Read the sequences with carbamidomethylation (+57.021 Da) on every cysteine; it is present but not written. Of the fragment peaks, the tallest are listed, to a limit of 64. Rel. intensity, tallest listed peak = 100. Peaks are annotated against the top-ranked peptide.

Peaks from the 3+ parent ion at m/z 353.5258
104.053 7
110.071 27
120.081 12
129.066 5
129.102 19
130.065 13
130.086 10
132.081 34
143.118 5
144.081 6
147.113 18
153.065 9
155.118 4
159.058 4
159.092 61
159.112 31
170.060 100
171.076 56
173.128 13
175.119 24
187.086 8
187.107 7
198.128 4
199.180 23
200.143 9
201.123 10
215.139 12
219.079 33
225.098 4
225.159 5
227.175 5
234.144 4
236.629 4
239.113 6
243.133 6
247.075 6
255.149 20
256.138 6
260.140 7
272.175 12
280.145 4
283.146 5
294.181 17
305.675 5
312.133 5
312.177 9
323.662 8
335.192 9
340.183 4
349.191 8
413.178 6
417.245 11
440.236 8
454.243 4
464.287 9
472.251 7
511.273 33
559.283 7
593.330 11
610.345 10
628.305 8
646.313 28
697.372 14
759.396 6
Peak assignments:
mz,ion
147.113,y1 +K
234.144,y2 +S
335.192,y3 +T
472.251,y4 +H
236.629,y4++
559.283,y5 +S
280.145,y5++
646.313,y6 +S
323.662,y6++
759.396,y7 +L
129.102,y1-H2O
130.086,y1-NH3
454.243,y4-H2O
628.305,y6-H2O
272.175,a2
413.178,internal SSHT
110.071,imm H
159.092,imm W
Interpretation: WLLSSHTSK
Estimated probability: 0.99
Modifications: none; Molecular formula: C48H75N13O14; Mass error: -0.1 ppm; Matched intensity: 27%; Bond coverage: 7 of 8; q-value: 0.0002; Protein match: ferroxidase (f5, A0A1S3NXF1); Location: 352-360; Order taken from the database: W1-L2
Likely co-fragmented peptide: DMLSVAQHR/3 at m/z 352.85, with y1 175.119, b2 247.075, y2 312.177, y3 440.236, y4 511.273, y5 610.345, y6 697.372

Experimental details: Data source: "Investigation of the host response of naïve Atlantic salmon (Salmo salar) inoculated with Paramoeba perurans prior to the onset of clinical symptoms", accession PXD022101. Sample: Salmo salar. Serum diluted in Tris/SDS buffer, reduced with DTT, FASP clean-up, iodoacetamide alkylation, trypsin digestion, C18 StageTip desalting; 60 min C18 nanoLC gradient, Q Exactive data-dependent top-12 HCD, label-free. Sample conditions: material: blood serum. The protein sample was treated with trypsin for digestion. The instrument in this experiment was Q Exactive; ions were fragmented by HCD.